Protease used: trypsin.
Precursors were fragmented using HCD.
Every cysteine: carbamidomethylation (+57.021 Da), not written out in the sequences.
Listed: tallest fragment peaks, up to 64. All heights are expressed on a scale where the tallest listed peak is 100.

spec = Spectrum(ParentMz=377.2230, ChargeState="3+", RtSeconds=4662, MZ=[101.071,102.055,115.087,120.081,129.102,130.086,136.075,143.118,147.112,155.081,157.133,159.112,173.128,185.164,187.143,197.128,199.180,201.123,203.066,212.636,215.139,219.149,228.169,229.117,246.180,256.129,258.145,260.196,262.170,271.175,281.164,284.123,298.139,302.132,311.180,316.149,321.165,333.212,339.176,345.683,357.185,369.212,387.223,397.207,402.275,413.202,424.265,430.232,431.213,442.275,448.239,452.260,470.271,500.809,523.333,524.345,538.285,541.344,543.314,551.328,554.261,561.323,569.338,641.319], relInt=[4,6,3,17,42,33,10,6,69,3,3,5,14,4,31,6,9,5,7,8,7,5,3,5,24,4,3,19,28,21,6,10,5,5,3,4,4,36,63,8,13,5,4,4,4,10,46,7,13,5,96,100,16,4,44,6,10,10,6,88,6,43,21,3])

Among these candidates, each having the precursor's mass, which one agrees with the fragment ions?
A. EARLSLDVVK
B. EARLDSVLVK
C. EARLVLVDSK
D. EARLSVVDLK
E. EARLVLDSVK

It's E: EARLVLDSVK. Ion types: b and y; matched: 6 for A, 5 for B, 8 for C, 5 for D and 10 for E.

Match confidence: very strong, 99%
Peak identities: 147.112 is y1, 246.180 is y2, 333.212 is y3, 448.239 is y4, 561.323 is y5, 281.164 is y5++, 500.809 is y9++, 357.185 is b3, 470.271 is b4, 569.338 is b5, 129.102 is y1-H2O, 130.086 is y1-NH3, 228.169 is y2-H2O, 430.232 is y4-H2O, 431.213 is y4-NH3, 543.314 is y5-H2O, 339.176 is b3-H2O, 452.260 is b4-H2O, 551.328 is b5-H2O, 102.055 is a1, 442.275 is a4, 541.344 is a5, 201.123 is int LD-CO, 203.066 is int DS, 229.117 is int LD, 284.123 is int DSV-H2O, 298.139 is int LDS-H2O, 302.132 is int DSV, 316.149 is int LDS